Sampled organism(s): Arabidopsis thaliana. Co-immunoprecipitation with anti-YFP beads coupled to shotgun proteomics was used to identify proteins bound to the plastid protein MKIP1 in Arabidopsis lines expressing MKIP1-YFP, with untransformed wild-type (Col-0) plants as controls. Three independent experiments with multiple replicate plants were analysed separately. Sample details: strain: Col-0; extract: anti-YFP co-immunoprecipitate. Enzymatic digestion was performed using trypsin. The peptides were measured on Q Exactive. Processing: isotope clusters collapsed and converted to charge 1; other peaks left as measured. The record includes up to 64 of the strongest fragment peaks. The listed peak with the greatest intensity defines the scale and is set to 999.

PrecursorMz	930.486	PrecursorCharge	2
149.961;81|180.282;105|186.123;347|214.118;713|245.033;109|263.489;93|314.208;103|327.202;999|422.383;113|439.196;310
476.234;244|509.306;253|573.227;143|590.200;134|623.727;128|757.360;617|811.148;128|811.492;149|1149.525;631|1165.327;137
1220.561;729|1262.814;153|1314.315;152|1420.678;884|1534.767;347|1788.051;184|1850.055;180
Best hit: NVLLSLASTQDELEEAK [90%]
Theoretical neutral mass: 1858.9524 Da | Explained intensity: 60% | Bond coverage: 6 of 16 | Observed mass: 1858.957 Da | Residues whose order the peaks leave open: N1-V2, S5-L6, S8-L13, E14-K17
Identified fragments: y(4) 476.23, y(10) 1149.53, y(11) 1220.56, y(13) 1420.68, b(2) 214.12, b(3) 327.20, b(5)-H2O 509.31, a(2) 186.12, internal LLS 314.21